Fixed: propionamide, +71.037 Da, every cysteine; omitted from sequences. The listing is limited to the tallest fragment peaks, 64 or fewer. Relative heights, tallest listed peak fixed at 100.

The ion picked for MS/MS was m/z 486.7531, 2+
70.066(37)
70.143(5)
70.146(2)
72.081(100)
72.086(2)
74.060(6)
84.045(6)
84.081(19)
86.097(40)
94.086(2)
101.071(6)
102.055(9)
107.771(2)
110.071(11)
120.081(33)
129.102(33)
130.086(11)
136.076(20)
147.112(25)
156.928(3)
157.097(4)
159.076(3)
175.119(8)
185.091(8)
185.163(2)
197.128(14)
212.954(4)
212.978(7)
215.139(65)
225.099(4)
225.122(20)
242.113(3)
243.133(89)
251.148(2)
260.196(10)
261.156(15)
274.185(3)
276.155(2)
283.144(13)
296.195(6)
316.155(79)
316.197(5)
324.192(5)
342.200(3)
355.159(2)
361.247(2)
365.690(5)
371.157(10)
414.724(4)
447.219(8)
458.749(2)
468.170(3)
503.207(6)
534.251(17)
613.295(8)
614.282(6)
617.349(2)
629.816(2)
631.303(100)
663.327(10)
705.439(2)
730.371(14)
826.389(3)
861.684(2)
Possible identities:
1) ELVPSGENK [almost certain]
PTMs: none; Cleavages seen: 6 of 8; Organism: Bos taurus; Observed mass: 971.492 Da; Residues the ladder does not order: E1-L2, G6-E7
Interpreted peaks: y1+ (147.112), y2+ (261.156), y4+ (447.219), y5+ (534.251), y6+ (631.303), y6++ (316.155), y7+ (730.371), y7++ (365.690), b2+ (243.133), b3+ (342.200), b8+ (826.389), y1-H2O+ (129.102), y1-NH3+ (130.086), y6-H2O+ (613.295), y6-NH3+ (614.282), b2-H2O+ (225.122), b3-H2O+ (324.192), a1+ (102.055), a2+ (215.139), internal PS-CO (157.097), internal PS (185.091), internal VP (197.128), internal PSG (242.113), internal PSGE (371.157), imm(P) (70.066), imm(V) (72.081), imm(E-H2O) (84.045), imm(K-NH3) (84.081), imm(L/I) (86.097)

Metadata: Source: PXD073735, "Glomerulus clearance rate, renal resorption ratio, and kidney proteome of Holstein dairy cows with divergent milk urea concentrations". The sample was sourced from Bos taurus. Recorded for this sample: strain: German Holstein; material: kidney cortex and medulla; medium: total mixed ration, 15% crude protein. Protein cleavage by trypsin. MS instrument: Q Exactive HF.